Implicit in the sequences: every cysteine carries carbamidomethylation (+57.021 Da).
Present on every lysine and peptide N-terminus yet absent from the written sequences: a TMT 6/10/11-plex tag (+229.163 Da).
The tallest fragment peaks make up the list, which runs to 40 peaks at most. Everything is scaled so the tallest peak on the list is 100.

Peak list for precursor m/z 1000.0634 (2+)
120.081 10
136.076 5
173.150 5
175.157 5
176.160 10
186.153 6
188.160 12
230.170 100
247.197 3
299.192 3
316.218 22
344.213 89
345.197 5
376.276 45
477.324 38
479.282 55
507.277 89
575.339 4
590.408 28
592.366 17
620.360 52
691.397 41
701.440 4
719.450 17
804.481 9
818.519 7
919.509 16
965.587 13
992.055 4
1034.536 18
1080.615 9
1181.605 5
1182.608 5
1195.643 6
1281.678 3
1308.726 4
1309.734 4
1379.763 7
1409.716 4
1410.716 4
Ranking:
#1 NYIALDDFVELTK (firm)
Formula: C87[13C]8H149N17[15N]2O27 | Theoretical neutral mass: 1998.1079 Da | Bonds covered: 12 of 12 | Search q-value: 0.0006 | Protein match: Wolframin (Wfs1, P56695) | Residues: 241-253
Fragment matches: y1+ at 376.28; y2+ at 477.32; y3+ at 590.41; y4+ at 719.45; y5+ at 818.52; y6+ at 965.59; y7+ at 1080.62; y8+ at 1195.64; y9+ at 1308.73; y10+ at 1379.76; b1+ at 344.21; b2+ at 507.28; b3+ at 620.36; b4+ at 691.40; b5+ at 804.48; b6+ at 919.51; b7+ at 1034.54; b8+ at 1181.61; b10+ at 1409.72; y4-H2O+ at 701.44; a1+ at 316.22; a2+ at 479.28; a3+ at 592.37; Imm-F at 120.08; Imm-Y at 136.08; tag ion at 230.17; b8+ M+1 at 1182.61; y9+ M+1 at 1309.73; b10+ M+1 at 1410.72

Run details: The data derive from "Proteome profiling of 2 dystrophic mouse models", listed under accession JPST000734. The sample under study is from Mus musculus. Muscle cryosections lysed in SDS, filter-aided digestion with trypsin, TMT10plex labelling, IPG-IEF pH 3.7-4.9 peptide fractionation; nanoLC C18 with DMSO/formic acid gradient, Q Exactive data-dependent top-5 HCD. Recorded for this sample: strain: C57BL/6 background; material: tibialis anterior muscle; health: mixed: healthy and Duchenne muscular dystrophy models; time: 80 weeks of age; multiplexed genotypes: wild type, mdx, mdx52 (3 mice each); fraction: IEF fraction 23. Proteolytic enzyme: trypsin. The spectra come from Q Exactive, and fragmentation was by HCD.